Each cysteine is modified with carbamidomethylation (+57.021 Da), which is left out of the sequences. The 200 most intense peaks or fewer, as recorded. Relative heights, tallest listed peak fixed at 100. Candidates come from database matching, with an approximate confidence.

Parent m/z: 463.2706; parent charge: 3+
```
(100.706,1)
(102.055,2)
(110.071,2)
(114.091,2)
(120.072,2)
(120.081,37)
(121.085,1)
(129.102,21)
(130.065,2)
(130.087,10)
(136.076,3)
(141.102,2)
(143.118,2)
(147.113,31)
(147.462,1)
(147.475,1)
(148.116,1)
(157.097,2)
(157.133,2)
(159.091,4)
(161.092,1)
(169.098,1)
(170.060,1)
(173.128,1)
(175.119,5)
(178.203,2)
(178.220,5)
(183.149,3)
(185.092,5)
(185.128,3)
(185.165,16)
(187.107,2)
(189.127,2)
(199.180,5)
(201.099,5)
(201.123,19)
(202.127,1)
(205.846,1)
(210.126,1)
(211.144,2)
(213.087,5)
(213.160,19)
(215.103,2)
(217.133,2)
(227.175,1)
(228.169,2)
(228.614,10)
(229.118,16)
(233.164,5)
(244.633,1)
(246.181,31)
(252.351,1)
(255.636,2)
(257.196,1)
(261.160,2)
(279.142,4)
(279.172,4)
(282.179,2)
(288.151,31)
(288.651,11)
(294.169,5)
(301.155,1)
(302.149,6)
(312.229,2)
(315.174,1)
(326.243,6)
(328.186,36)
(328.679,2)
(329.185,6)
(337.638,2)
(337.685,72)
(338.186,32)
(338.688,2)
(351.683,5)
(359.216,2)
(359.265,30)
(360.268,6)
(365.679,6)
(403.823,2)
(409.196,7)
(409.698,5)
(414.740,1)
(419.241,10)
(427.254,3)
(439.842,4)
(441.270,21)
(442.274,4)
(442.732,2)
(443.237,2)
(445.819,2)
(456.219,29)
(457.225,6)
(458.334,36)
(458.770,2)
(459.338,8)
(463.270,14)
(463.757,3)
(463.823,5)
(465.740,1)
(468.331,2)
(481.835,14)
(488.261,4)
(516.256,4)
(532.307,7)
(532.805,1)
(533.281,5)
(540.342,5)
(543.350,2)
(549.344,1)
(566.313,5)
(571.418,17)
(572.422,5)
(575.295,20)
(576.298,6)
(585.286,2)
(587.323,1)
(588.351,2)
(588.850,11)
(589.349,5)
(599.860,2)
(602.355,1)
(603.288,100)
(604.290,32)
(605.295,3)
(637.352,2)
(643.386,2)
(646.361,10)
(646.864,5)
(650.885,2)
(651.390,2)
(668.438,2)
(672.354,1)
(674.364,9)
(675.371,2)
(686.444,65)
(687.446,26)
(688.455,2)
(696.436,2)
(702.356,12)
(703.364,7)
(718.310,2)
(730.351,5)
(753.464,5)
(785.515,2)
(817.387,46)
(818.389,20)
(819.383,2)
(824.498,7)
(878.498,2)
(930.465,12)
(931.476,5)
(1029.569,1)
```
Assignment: SPRDFVDLVLVK, very strong
Mods: none; Elemental formula: C64H106N16O18; Calculated mass: 1386.7871 Da; Error: +2.1 ppm; Share of listed intensity explained: 68%; Backbone bonds with an ion: 10 of 11; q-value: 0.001; Specificity: one end was not made by the enzyme; Residues whose order the peaks leave open: R3-D4
Labelled peaks:
  147.113 y1
  246.181 y2
  359.265 y3
  458.334 y4
  571.418 y5
  686.444 y6
  785.515 y7
  602.355 y10²⁺
  650.885 y11²⁺
  185.092 b2
  456.219 b4
  228.614 b4²⁺
  603.288 b5
  302.149 b5²⁺
  702.356 b6
  351.683 b6²⁺
  817.387 b7
  409.196 b7²⁺
  930.465 b8
  465.740 b8²⁺
  129.102 y1-H2O
  130.087 y1-NH3
  228.169 y2-H2O
  668.438 y6-H2O
  157.097 a2
  575.295 a5
  674.364 a6
  463.270 precursor³⁺
  185.165 LV-CO internal
  187.107 VD-CO internal
  201.123 DL-CO internal
  213.160 LV internal
  215.103 VD internal
  229.118 DL internal
  312.229 VLV internal
  326.243 LVL internal
  328.186 VDL internal
  427.254 VDLV internal
  441.270 DLVL internal
  516.256 PRDF internal
  730.351 PRDFVD internal
  120.081 immonium F
  121.085 immonium F 13C
  148.116 y1 13C
  202.127 DL-CO internal 13C
  329.185 VDL internal 13C
  360.268 y3 13C
  409.698 b7²⁺ 13C
  442.274 DLVL internal 13C
  457.225 b4 13C
  459.338 y4 13C
  572.422 y5 13C
  576.298 a5 13C
  604.290 b5 13C
  605.295 b5 13C2
  651.390 y11²⁺ 13C
  675.371 a6 13C
  687.446 y6 13C
  688.455 y6 13C2
  703.364 b6 13C
  818.389 b7 13C
  819.383 b7 13C2
  931.476 b8 13C

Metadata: Conditions of this sample: run type: standard; material: synthetic tryptic peptide pool. For these measurements the instrument was Orbitrap Fusion ETD and fragmentation was done by HCD. The sample consists of synthetic peptides.